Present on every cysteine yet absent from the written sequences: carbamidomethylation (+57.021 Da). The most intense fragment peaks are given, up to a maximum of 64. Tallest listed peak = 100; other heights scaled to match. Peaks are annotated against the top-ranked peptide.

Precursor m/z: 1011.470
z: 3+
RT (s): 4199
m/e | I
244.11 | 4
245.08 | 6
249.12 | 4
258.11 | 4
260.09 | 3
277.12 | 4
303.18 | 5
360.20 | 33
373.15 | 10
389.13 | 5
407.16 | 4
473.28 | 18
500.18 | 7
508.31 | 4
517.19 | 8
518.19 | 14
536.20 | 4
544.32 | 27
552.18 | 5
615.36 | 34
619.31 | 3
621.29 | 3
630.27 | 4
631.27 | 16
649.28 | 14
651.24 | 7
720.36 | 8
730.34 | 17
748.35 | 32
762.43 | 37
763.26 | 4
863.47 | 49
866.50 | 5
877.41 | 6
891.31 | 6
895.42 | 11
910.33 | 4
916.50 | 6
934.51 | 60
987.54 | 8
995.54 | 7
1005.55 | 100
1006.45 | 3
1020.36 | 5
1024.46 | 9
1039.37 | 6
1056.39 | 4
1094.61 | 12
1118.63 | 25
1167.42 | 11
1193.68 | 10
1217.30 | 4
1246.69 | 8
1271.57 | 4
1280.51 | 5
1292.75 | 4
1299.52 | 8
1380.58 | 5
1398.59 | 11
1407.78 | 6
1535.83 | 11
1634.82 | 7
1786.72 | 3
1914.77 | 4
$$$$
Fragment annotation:
303.18 y2 +QR
360.20 y3 +G
473.28 y4 +L
544.32 y5 +A
615.36 y6 +A
762.43 y7 +F
863.47 y8 +T
934.51 y9 +A
1005.55 y10 +A
1118.63 y11 +I
1246.69 y12 +Q
1634.82 y16
277.12 b2 +EF
536.20 b5 +GSD
649.28 b6 +L
748.35 b7 +V
895.42 b8 +F
1024.46 b9 +E
1299.52 b11 +CD
1398.59 b12 +V
1786.72 b16
1914.77 b17 +Q
916.50 y9-H2O
987.54 y10-H2O
518.19 b5-H2O
631.27 b6-H2O
730.34 b7-H2O
877.41 b8-H2O
1006.45 b9-H2O
1380.58 b12-H2O
249.12 a2
621.29 a6
720.36 a7
245.08 int DE
258.11 int EQ
260.09 int GSD
389.13 int GSDE
407.16 int FGSD
552.18 int FECD
Possible identities:
1. EFGSDLVFECDVGSDEQIAATFAALGQR	very high
Monoisotopic mass: 3031.3869 Da | Intensity explained: 80% | Cleavages seen: 19 of 27 | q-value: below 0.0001 | Order not shown by the fragments: E1-F2, G3-D5, C10-D11, G13-E16, Q27-R28

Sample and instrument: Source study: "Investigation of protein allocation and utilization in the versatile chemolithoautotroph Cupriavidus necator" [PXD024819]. organism=Cupriavidus necator H16. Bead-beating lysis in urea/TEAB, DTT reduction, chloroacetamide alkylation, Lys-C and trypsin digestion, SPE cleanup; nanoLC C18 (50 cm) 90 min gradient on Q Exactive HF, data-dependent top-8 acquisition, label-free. Sample conditions: strain: H16 (DSM 428); genome: GCA_000009285.2; material: whole cells; setting: chemostat steady state; medium: minimal medium, ammonium limitation (fructose carbon source); dilution rate: 0.25 per hour. Protease: trypsin. Note that the data were acquired on Q Exactive HF with HCD fragmentation.